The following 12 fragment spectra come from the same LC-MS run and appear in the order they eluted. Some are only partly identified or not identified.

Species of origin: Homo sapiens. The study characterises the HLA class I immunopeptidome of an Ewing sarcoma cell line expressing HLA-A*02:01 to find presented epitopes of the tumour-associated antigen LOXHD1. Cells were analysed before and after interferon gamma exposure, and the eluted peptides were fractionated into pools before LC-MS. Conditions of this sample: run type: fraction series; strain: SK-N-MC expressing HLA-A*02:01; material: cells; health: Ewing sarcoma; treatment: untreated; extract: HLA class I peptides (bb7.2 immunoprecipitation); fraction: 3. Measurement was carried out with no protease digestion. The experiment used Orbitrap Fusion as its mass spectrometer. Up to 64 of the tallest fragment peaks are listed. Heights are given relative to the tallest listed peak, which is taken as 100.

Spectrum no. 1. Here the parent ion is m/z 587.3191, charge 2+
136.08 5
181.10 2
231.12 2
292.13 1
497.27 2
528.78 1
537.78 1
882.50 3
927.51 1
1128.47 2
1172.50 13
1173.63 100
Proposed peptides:
  YQEKKHLEV	0.90
Molecular formula: C53H84N14O16 | Calculated mass: 1172.6190 Da | Precursor error: +4.0 ppm | Backbone bonds with an ion: 4 of 8 | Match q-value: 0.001 | Organism: Homo sapiens
Fragment annotation: y4 (497.27) | y7 (882.50) | b2 (292.13) | b7 (927.51) | b8 2+ (528.78) | p (1173.63) | Y immonium (136.08)

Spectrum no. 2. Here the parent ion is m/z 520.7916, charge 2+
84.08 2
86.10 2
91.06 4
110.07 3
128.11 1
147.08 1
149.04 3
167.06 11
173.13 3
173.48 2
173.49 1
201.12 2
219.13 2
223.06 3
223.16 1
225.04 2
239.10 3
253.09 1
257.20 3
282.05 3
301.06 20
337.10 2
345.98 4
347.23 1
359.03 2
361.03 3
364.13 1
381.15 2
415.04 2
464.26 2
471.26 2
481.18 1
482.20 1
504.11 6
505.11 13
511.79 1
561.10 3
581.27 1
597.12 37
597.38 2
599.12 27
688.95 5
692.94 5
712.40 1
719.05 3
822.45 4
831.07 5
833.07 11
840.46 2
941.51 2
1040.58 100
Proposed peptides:
  VTQDHIKSL	0.90
Molecular formula: C45H77N13O15 | Calculated mass: 1039.5662 Da | Precursor error: +2.3 ppm | Backbone bonds with an ion: 7 of 8 | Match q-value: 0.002 | Organism: Homo sapiens
Fragment annotation: y2 (219.13) | y3 (347.23) | y5 (597.38) | y6 (712.40) | y7 (840.46) | y8 (941.51) | y8 2+ (471.26) | b2 (201.12) | b5 (581.27) | b7 (822.45) | a2 (173.13) | p-H2O 2+ (511.79) | p (1040.58) | K-NH3 immonium (84.08) | L/I immonium (86.10) | H immonium (110.07)

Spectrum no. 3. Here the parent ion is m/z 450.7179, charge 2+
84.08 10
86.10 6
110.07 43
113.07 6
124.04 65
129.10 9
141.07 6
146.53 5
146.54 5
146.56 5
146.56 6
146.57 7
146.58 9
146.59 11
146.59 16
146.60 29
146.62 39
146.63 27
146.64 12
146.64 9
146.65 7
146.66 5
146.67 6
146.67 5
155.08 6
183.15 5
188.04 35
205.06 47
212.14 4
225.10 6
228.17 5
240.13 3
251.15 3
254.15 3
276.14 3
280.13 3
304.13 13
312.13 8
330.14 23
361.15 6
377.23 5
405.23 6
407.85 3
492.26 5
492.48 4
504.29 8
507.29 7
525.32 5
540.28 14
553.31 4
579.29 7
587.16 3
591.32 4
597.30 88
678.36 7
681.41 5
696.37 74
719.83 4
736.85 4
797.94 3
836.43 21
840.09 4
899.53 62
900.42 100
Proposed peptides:
  GM(ox)VGPLHSS	0.98
Molecular formula: C37H61N11O13S | Calculated mass: 899.4171 Da | Precursor error: +4.6 ppm | Backbone bonds with an ion: 4 of 8 | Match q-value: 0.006 | Organism: Homo sapiens
Fragment annotation: y3 (330.14) | y5 (540.28) | y6 (597.30) | y7 (696.37) | b2 (205.06) | b3 (304.13) | b4 (361.15) | y3-H2O (312.13) | y6-H2O (579.29) | y7-H2O (678.36) | b2-CH4SO (141.07) | b3-CH4SO (240.13) | b6-CH4SO (507.29) | a3 (276.14) | p (900.42) | int(VGP) (254.15) | int(GPLH) (405.23) | L/I immonium (86.10) | H immonium (110.07)

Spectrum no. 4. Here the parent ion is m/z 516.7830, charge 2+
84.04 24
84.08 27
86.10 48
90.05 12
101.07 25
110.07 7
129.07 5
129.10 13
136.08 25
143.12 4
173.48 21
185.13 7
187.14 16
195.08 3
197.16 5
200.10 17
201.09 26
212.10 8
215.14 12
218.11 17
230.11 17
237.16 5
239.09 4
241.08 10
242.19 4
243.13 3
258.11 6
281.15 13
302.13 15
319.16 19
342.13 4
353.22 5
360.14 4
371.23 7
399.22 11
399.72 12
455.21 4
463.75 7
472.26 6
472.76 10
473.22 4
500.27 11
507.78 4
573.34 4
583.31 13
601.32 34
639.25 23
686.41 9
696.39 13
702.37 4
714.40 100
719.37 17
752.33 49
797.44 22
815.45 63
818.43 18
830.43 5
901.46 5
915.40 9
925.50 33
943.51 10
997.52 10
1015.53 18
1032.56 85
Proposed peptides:
  KLEETITQA	0.99
Molecular formula: C44H77N11O17 | Calculated mass: 1031.5499 Da | Precursor error: +1.5 ppm | Backbone bonds with an ion: 7 of 8 | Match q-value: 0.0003 | Organism: Homo sapiens
Fragment annotation: y1 (90.05) | y2 (218.11) | y3 (319.16) | b2 (242.19) | b3 (371.23) | b4 (500.27) | b5 (601.32) | b6 (714.40) | b7 (815.45) | b8 (943.51) | b8 2+ (472.26) | y2-H2O (200.10) | y2-NH3 (201.09) | y3-NH3 (302.13) | b3-H2O (353.22) | b5-H2O (583.31) | b6-H2O (696.39) | b7-H2O (797.44) | b7-H2O 2+ (399.22) | b8-H2O (925.50) | a6 (686.41) | p-H2O 2+ (507.78) | p (1032.56) | int(TI-CO) (187.14) | int(TQ-H2O) (212.10) | int(TI) (215.14) | int(TQ) (230.11) | int(LE) (243.13) | int(EET-H2O) (342.13) | int(EET) (360.14) | int(LEET) (473.22) | E-H2O immonium (84.04) | K-NH3 immonium (84.08) | L/I immonium (86.10) | Q immonium (101.07)

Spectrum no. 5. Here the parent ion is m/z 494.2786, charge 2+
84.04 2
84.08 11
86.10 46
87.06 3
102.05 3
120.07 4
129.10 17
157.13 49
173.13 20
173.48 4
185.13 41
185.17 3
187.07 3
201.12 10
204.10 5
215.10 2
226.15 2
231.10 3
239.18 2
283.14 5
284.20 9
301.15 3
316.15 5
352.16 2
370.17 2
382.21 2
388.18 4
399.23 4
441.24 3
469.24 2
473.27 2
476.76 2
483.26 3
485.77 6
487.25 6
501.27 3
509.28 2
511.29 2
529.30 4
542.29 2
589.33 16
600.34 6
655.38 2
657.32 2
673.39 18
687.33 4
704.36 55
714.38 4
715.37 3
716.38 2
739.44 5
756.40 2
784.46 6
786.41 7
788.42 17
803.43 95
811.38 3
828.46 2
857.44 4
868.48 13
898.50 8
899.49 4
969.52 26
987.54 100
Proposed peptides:
  ALVDGKSINA	0.99
Molecular formula: C42H74N12O15 | Calculated mass: 986.5397 Da | Precursor error: +3.0 ppm | Backbone bonds with an ion: 5 of 9 | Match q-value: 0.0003 | Organism: Homo sapiens
Fragment annotation: y2 (204.10) | y6 (589.33) | y7 (704.36) | y8 (803.43) | b2 (185.13) | b3 (284.20) | b4 (399.23) | b8 (784.46) | b9 (898.50) | y2-NH3 (187.07) | y7-NH3 (687.33) | y8-NH3 (786.41) | y9-NH3 (899.49) | b9-NH3 2+ (441.24) | a2 (157.13) | p-NH3 2+ (485.77) | p (987.54) | int(SI-CO) (173.13) | int(SI) (201.12) | int(VD) (215.10) | int(DGK) (301.15) | int(DGKS) (388.18) | K-NH3 immonium (84.08) | L/I immonium (86.10) | N immonium (87.06)

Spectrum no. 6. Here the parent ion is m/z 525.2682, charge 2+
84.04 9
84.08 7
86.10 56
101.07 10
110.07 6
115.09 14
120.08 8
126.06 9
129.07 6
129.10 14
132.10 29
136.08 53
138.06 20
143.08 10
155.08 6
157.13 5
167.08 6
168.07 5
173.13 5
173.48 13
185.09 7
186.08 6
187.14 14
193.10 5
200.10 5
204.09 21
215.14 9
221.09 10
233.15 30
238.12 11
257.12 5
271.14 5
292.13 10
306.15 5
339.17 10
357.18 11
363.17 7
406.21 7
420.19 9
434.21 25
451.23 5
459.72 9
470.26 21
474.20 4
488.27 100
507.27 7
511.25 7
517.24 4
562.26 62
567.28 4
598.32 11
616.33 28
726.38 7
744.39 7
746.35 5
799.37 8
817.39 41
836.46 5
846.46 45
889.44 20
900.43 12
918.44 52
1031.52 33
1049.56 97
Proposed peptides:
  AAYGAQPSATL	0.99
Molecular formula: C46H72N12O16 | Calculated mass: 1048.5189 Da | Precursor error: +2.8 ppm | Backbone bonds with an ion: 8 of 10 | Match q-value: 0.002 | Organism: Homo sapiens
Fragment annotation: y1 (132.10) | y2 (233.15) | y5 (488.27) | y6 (616.33) | y8 (744.39) | b2 (143.08) | b3 (306.15) | b4 (363.17) | b5 (434.21) | b6 (562.26) | b8 (746.35) | b9 (817.39) | b10 (918.44) | y2-H2O (215.14) | y5-H2O (470.26) | y6-H2O (598.32) | y8-H2O (726.38) | y9-H2O (889.44) | b9-H2O (799.37) | b10-H2O (900.43) | a2 (115.09) | a5 (406.21) | int(GA) (129.07) | int(PS-H2O) (167.08) | int(PS) (185.09) | int(YG-CO) (193.10) | int(AQ) (200.10) | int(YG) (221.09) | int(GAQ) (257.12) | int(AYG) (292.13) | int(PSAT) (357.18) | int(YGAQ) (420.19) | Q-NH3 immonium (84.04) | L/I immonium (86.10) | Q immonium (101.07) | Y immonium (136.08)

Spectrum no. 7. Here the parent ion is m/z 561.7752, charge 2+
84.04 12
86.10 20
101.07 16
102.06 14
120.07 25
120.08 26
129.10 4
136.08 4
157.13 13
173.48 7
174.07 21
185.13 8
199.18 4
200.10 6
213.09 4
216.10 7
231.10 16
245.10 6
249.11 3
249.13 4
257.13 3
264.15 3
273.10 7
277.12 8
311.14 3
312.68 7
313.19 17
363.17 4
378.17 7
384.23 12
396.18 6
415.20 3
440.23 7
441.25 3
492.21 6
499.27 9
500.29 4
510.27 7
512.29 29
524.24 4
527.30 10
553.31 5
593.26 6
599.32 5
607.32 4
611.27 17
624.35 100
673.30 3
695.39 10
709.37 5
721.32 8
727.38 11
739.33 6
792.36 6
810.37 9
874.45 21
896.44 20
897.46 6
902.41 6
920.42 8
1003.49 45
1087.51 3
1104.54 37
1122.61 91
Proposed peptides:
  ALQAGASQFET	0.99
Molecular formula: C48H75N13O18 | Calculated mass: 1121.5353 Da | Precursor error: +0.5 ppm | Backbone bonds with an ion: 9 of 10 | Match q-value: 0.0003
Fragment annotation: y1 (120.07) | y2 (249.11) | y3 (396.18) | y4 (524.24) | y5 (611.27) | y7 (739.33) | y8 (810.37) | b2 (185.13) | b3 (313.19) | b4 (384.23) | b5 (441.25) | b6 (512.29) | b7 (599.32) | b8 (727.38) | b9 (874.45) | b10 (1003.49) | y1-H2O (102.06) | y2-H2O (231.10) | y3-H2O (378.17) | y5-H2O (593.26) | y7-H2O (721.32) | y8-H2O (792.36) | y9-H2O (920.42) | b8-H2O (709.37) | a2 (157.13) | int(QA) (200.10) | int(SQ) (216.10) | int(FE-CO) (249.13) | int(QAG) (257.13) | int(FE) (277.12) | int(SQF) (363.17) | int(SQFE) (492.21) | E-H2O immonium (84.04) | L/I immonium (86.10) | Q immonium (101.07) | F immonium (120.08)

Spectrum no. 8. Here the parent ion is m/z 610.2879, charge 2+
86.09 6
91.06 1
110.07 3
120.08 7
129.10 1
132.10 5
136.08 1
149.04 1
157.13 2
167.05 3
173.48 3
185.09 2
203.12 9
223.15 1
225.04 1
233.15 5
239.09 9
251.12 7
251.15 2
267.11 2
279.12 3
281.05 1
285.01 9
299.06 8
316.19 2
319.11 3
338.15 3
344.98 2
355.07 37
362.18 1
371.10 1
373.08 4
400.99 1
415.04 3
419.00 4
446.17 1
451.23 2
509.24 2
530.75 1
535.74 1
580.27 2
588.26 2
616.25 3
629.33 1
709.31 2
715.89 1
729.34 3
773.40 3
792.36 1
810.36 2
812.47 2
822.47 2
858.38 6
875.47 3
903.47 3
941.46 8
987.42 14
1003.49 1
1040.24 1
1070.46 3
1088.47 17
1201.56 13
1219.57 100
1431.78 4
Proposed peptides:
  FMAEHLEETL	0.99
Molecular formula: C54H82N12O18S | Calculated mass: 1218.5591 Da | Precursor error: +1.8 ppm | Backbone bonds with an ion: 6 of 9 | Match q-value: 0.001 | Organism: Homo sapiens
Fragment annotation: y1 (132.10) | y2 (233.15) | y8 (941.46) | b2 (279.12) | b5 (616.25) | b6 (729.34) | b7 (858.38) | b8 (987.42) | b9 (1088.47) | b9-H2O (1070.46) | b9-H2O 2+ (535.74) | a2 (251.12) | a5 (588.26) | p (1219.57) | int(AEH) (338.15) | int(AEHL) (451.23) | int(EHLE) (509.24) | L/I immonium (86.09) | H immonium (110.07) | F immonium (120.08)

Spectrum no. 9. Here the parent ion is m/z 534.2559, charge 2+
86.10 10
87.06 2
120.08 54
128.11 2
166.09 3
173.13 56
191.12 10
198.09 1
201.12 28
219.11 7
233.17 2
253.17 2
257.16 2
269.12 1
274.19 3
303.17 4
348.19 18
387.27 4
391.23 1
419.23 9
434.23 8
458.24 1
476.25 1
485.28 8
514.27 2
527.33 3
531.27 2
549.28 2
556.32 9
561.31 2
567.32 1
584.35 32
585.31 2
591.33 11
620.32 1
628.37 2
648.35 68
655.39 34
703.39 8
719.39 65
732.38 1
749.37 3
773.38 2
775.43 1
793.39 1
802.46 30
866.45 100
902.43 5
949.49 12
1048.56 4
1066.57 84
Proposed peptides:
  KLFGDPDEF	0.50
Fragment annotation: y1 (166.09) | b5 (561.31) | b7 (773.38) | b8 (902.43) | L/I immonium (86.10) | F immonium (120.08)
Probably mixed in: SLFAGGM(ox)LRV, 2+, precursor 533.79. Ions: b2 (201.12) | y2 (274.19) | b3 (348.19) | y3 (387.27) | b4 (419.23) | b5 (476.25) | y5 (591.33) | y6 (648.35) | y7 (719.39) | b8 (793.39) | y8 (866.45) | b9 (949.49)

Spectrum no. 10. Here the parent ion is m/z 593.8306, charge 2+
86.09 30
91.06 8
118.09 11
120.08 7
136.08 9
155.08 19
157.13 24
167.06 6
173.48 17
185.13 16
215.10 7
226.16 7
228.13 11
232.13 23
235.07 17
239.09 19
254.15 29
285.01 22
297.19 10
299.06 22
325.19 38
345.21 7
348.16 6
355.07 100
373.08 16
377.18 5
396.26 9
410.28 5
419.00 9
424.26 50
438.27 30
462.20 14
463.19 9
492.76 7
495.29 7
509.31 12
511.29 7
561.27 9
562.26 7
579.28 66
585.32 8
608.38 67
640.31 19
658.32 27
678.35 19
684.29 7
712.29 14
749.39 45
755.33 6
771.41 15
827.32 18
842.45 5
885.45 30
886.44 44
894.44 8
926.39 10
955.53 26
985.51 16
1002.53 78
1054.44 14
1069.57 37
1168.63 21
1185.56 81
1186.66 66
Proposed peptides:
  ALPGVAVSM(ox)LNV	0.99
Molecular formula: C52H91N13O16S | Calculated mass: 1185.6427 Da | Precursor error: +3.3 ppm | Backbone bonds with an ion: 7 of 11 | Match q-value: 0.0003 | Organism: Homo sapiens
Fragment annotation: y1 (118.09) | y2 (232.13) | y3 (345.21) | y5 (579.28) | y6 (678.35) | y7 (749.39) | y10 (1002.53) | b2 (185.13) | b5 (438.27) | b6 (509.31) | b7 (608.38) | b9 (842.45) | b10 (955.53) | b11 (1069.57) | y2-NH3 (215.10) | y5-H2O (561.27) | y5-NH3 (562.26) | y10-NH3 (985.51) | a2 (157.13) | a5 (410.28) | p-NH3 2+ (585.32) | p (1186.66) | int(GVA) (228.13) | int(PGV) (254.15) | int(PGVA) (325.19) | int(SM(ox)L) (348.16) | int(PGVAV) (424.26) | int(SM(ox)LN) (462.20) | int(PGVAVS) (511.29) | L/I immonium (86.09)

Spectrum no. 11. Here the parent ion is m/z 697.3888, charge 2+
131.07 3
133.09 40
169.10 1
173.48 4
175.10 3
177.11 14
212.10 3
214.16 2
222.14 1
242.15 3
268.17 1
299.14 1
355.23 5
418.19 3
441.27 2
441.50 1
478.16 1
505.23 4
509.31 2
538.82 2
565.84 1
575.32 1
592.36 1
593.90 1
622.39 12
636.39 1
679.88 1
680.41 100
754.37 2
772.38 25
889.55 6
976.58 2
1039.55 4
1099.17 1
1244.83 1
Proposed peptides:
  QLIPAVPGISPNST	0.90
Molecular formula: C62H104N16O20 | Calculated mass: 1392.7613 Da | Precursor error: +1.3 ppm | Backbone bonds with an ion: 5 of 13 | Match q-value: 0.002 | Organism: Homo sapiens
Fragment annotation: y4 (418.19) | y5 (505.23) | y8 (772.38) | y11 (1039.55) | b2 (242.15) | b3 (355.23) | b6 (622.39) | b9 (889.55) | b10 (976.58) | y8-H2O (754.37) | a2 (214.16) | int(PAV) (268.17) | int(SPN) (299.14)

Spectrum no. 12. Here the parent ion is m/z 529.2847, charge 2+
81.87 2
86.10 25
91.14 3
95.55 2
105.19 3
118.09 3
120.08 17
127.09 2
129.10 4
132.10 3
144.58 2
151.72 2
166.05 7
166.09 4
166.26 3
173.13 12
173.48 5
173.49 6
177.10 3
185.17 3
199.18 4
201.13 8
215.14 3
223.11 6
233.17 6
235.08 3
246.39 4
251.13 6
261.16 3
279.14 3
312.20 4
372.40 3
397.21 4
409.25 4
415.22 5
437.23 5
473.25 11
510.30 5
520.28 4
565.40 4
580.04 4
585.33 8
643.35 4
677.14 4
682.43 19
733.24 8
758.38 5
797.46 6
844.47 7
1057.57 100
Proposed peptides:
  SLVDLGPPLM(ox)	0.99
Molecular formula: C47H80N10O15S | Calculated mass: 1056.5525 Da | Precursor error: +2.2 ppm | Backbone bonds with an ion: 6 of 9 | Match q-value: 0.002 | Organism: Homo sapiens
Fragment annotation: y1 (166.05) | y2 (279.14) | y4 (473.25) | y6 (643.35) | y7 (758.38) | b2 (201.13) | b4 (415.22) | b6 (585.33) | y2-CH4SO (215.14) | y3-CH4SO (312.20) | y4-CH4SO (409.25) | b4-H2O (397.21) | b5-H2O (510.30) | a2 (173.13) | p-H2O 2+ (520.28) | p (1057.57) | L/I immonium (86.10)